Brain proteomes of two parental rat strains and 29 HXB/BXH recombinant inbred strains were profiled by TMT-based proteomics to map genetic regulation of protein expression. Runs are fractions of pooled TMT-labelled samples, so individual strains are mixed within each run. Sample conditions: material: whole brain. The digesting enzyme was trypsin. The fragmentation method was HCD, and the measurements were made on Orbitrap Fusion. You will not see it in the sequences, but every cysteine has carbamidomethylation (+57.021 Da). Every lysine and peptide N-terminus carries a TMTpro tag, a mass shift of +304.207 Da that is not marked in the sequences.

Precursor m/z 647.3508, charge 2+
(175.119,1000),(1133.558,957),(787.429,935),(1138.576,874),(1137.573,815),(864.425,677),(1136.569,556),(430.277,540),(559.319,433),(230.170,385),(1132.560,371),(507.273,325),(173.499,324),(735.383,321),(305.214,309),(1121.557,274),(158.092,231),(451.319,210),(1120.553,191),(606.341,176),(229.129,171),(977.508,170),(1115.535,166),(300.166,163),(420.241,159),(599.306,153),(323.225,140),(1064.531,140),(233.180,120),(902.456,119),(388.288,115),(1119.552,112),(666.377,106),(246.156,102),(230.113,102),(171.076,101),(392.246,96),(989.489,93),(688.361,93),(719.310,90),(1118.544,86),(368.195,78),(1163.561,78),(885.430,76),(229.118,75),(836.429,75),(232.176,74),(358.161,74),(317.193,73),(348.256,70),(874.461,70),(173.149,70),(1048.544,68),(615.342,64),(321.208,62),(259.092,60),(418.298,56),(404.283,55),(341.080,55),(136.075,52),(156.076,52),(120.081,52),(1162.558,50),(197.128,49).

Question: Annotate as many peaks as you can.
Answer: 175.119 y1 +R | 246.156 y2 +A | 317.193 y3 +A | 430.277 y4 +L | 559.319 y5 +E | 688.361 y6 +E | 787.429 y7 +V | 902.456 y8 +D | 392.246 b1 +S | 507.273 b2 +D | 606.341 b3 +V | 735.383 b4 +E | 864.425 b5 +E | 977.508 b6 +L | 1048.544 b7 +A | 158.092 y1-NH3 | 229.129 y2-NH3 | 300.166 y3-NH3 | 885.430 y8-NH3 | 836.429 a5 | 229.118 internal VE | 259.092 internal EE | 358.161 internal VEE | 305.214 whole tag

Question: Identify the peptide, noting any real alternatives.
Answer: SDVEELAAR, probability 99%